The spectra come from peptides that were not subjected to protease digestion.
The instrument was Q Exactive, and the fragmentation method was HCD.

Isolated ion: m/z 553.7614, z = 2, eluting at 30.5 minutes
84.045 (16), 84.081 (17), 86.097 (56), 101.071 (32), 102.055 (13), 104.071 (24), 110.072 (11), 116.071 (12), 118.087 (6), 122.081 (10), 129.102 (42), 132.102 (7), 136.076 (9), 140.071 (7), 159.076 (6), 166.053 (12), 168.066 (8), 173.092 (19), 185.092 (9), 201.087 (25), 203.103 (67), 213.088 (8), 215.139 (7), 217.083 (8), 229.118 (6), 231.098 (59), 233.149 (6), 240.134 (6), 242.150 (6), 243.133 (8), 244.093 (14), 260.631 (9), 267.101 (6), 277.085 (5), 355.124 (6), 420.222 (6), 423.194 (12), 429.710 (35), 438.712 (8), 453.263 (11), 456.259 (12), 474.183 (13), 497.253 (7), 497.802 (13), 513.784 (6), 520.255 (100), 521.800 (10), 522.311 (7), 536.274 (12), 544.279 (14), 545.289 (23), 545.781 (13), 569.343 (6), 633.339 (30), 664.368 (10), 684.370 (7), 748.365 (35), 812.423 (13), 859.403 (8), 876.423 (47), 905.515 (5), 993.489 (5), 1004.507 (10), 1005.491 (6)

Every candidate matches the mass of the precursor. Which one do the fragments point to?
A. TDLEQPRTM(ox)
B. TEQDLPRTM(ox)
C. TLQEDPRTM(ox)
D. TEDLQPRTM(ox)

Answer: B
How many b and y ions match? 6 for A, 10 for B, 6 for C and 8 for D.

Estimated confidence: 0.99
Peak identities: 166.053 (y(1)) | 267.101 (y(2)) | 520.255 (y(4)) | 260.631 (y(4) 2+) | 633.339 (y(5)) | 748.365 (y(6)) | 876.423 (y(7)) | 438.712 (y(7) 2+) | 231.098 (b(2)) | 474.183 (b(4)) | 456.259 (y(4)-CH4SO) | 569.343 (y(5)-CH4SO) | 684.370 (y(6)-CH4SO) | 812.423 (y(7)-CH4SO) | 859.403 (y(7)-NH3) | 429.710 (y(7)-H2O 2+) | 213.088 (b(2)-H2O) | 203.103 (a(2)) | 229.118 (internal DL) | 244.093 (internal QD) | 84.045 (E-H2O immonium) | 86.097 (L/I immonium) | 101.071 (Q immonium) | 102.055 (E immonium)